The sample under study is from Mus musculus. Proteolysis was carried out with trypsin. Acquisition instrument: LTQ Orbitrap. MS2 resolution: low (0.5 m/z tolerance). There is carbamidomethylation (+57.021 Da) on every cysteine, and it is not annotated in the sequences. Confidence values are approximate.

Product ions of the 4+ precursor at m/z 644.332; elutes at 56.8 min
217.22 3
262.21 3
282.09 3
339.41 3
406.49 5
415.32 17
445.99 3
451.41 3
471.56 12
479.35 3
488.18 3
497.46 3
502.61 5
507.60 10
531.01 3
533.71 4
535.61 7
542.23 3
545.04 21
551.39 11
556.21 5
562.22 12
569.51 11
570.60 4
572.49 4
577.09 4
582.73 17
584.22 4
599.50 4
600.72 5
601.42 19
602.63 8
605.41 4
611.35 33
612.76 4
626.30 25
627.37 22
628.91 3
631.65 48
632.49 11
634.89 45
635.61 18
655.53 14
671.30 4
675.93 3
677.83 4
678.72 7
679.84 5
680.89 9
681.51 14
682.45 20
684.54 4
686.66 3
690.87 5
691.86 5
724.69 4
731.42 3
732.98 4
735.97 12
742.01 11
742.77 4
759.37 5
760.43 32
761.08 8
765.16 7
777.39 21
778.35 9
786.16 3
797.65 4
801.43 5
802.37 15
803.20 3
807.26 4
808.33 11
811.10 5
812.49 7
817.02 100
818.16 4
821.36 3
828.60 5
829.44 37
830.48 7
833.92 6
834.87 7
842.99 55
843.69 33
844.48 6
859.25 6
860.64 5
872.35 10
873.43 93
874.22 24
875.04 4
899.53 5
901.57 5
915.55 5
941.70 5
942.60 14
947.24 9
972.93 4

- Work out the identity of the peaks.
  497.46: y4, 611.35: y5 +N, 682.45: y6 +A, 829.44: y7 +F, 415.32: y7(2+), 942.60: y8 +L, 760.43: b13(2+), 507.60: b13(3+), 817.02: b14(2+) +L, 873.43: b15(2+) +L, 947.24: b16(2+) +F, 655.53: b17(3+) +A, 802.37: y20(3+) or b21-18(3+), 830.48: y7 13C

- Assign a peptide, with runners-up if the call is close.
  AVLK(+6)DPNDHTVCYLLFANQSEK(+6), 0.99

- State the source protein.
  NADH-cytochrome b5 reductase 3 (Cyb5r3, Q9DCN2), residues 193 to 214.